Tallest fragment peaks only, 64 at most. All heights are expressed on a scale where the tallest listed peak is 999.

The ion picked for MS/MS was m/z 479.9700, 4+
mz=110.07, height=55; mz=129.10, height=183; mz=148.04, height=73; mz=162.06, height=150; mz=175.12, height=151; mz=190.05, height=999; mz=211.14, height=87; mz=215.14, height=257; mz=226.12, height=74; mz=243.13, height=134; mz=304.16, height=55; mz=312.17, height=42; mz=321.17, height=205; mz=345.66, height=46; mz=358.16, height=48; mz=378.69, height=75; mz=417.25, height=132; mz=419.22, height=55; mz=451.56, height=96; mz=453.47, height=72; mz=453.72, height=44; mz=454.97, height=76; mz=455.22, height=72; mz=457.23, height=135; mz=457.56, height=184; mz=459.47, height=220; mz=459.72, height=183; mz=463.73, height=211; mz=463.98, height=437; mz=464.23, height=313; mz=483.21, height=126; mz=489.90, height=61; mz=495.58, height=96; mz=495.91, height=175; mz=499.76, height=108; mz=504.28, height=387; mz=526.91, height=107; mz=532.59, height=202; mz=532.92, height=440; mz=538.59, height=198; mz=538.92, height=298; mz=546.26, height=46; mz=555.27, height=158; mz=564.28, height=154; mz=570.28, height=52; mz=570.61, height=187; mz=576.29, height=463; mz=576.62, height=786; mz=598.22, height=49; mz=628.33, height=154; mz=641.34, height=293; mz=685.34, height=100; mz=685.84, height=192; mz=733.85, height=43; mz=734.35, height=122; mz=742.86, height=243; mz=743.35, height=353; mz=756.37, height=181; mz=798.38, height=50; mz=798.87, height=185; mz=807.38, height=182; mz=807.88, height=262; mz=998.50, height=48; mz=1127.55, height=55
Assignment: (carb)-M(ox)IEDNKENKDHSLER
Assignment confidence: highly likely, 90%
Lower-ranked matches: none in contention
Mods: carbamylation on the N-terminus and oxidation on M1
Chemical formula: C76H125N25O31S
Calculated monoisotopic mass: 1915.8694 Da
Precursor error: -9.6 ppm
Bonds covered: 13 of 14
Protein match: Tryptophan 5-hydroxylase 1 (TPH1, P17752)
Residues whose order the peaks leave open: N8-K9
Ions assigned: 175.12 y(1) | 304.16 y(2) | 417.25 y(3) | 504.28 y(4) | 641.34 y(5) | 321.17 y(5)++ | 756.37 y(6) | 378.69 y(6)++ | 998.50 y(8) | 499.76 y(8)++ | 1127.55 y(9) | 564.28 y(9)++ | 628.33 y(10)++ | 685.34 y(11)++ | 457.23 y(11)+++ | 742.86 y(12)++ | 495.58 y(12)+++ | 807.38 y(13)++ | 538.59 y(13)+++ | 576.29 y(14)+++ | 312.17 y(5)-H2O++ | 555.27 y(9)-H2O++ | 733.85 y(12)-H2O++ | 734.35 y(12)-NH3++ | 798.38 y(13)-H2O++ | 798.87 y(13)-NH3++ | 463.98 p-CH4SO++++ | 358.16 int. IED | 110.07 imm H | 457.56 y(11)+++ M+1 | 464.23 p-CH4SO++++ M+1 | 538.92 y(13)+++ M+1 | 576.62 y(14)+++ M+1 | 743.35 y(12)++ M+1 | 807.88 y(13)++ M+1

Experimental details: The material is from Homo sapiens. Enzyme used for proteolysis: trypsin. Acquired with HCD fragmentation.